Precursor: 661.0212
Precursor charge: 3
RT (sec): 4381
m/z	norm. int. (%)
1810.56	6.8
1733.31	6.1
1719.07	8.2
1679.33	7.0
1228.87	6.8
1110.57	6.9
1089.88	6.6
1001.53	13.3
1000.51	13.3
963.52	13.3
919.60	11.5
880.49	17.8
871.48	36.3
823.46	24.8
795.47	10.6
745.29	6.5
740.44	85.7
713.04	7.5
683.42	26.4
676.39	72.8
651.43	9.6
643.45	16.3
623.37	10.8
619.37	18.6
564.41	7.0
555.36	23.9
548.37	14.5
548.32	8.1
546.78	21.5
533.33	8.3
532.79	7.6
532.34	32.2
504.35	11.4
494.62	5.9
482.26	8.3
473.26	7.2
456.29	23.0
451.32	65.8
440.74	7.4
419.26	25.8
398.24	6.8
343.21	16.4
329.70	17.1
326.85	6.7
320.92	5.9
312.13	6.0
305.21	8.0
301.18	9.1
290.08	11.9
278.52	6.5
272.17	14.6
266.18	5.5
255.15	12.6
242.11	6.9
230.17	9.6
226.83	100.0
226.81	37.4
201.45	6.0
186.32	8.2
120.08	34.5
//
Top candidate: (+304.21)-NISGFGTEMGGAVIAPR (prob. 0.99)
Chemical formula: C80[13C]7H142N22[15N]2O26S | Precursor mass error: -0.3 ppm | Explained intensity: 50% | Protein: Cys/Met metabolism lyase (PLP-dependent) (Bd1386, Q6MN74) | Residues: 232-248 | Species: Bdellovibrio bacteriovorus | Measured neutral mass: 1980.042 Da | Order taken from the database: G11-A12, P16-R17
Annotation:
- y8, 740.44
- b4, 676.39
- y9, 871.48
- imm(F), 120.08
- b2, 532.34
- y7, 683.42
- b1, 419.26
- b5, 823.46
- y5, 555.36
- y4, 456.29
- b3, 619.37
- b6, 880.49
- y3, 343.21
- y2, 272.17
- b7-H2O, 963.52
- y10, 1000.51
- y2-NH3, 255.15
- a2, 504.35
- a5, 795.47
- tag ion, 305.21
- b8, 1110.57

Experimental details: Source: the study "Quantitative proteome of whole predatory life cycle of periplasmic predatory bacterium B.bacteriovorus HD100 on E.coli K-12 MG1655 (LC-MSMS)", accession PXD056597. The biological source of the sample is Bdellovibrio bacteriovorus HD100. Experimental condition: strain: HD100 and K-12 MG1655; material: cell pellet; genotype: wild type; medium: Ca/HEPES buffer. The sample was digested using trypsin. Instrument used: Orbitrap Fusion Lumos.